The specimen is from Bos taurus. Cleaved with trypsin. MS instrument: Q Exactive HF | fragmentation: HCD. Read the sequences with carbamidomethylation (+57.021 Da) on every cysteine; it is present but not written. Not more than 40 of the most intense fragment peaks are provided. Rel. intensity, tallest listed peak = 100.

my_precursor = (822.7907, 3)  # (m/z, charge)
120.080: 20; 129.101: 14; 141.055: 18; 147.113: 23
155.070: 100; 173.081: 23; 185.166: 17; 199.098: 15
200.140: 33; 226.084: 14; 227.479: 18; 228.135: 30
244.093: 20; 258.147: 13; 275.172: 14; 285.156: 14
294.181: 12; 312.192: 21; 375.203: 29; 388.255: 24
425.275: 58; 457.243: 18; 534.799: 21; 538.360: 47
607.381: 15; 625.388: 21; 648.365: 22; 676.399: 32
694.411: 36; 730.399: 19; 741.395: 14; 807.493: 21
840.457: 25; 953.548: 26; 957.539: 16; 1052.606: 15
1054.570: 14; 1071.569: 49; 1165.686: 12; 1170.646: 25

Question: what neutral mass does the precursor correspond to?
The neutral mass is 2465.350 Da, from (m/z − 1.00728) × 3.

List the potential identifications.
* NLFPQNSLNSSVLVLVNAVYFK - 0.90

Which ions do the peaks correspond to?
{"120.080": "imm F", "129.101": "y1-H2O", "147.113": "y1", "200.140": "a2", "228.135": "b2", "285.156": "int(VNA)", "294.181": "y2", "375.203": "b3", "457.243": "y3", "676.399": "y12(2+)", "741.395": "y6", "840.457": "y7", "953.548": "y8", "1052.606": "y9", "1165.686": "y10"}

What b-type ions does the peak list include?
b2 and b3.

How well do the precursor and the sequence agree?
m/z calculated: 822.7846. Resulting error: +7.5 ppm.